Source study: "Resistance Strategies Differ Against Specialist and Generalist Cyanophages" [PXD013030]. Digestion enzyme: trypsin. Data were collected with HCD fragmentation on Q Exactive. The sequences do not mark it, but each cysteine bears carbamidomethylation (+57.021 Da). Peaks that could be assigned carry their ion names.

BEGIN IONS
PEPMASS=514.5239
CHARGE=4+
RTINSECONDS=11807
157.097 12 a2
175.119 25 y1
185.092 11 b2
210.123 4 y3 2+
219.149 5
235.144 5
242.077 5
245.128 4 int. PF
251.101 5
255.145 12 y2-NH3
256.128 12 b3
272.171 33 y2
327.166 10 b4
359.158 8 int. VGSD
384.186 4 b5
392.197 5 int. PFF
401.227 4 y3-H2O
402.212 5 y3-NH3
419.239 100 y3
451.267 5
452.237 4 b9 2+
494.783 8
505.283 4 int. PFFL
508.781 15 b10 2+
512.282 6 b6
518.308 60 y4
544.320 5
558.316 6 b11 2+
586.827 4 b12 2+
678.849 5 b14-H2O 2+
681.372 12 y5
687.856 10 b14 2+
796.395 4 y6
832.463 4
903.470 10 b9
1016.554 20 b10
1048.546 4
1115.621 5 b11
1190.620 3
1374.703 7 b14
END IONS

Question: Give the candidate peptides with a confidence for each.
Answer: SPAAGKPFFLVGSDYVFPR, almost certain, 99%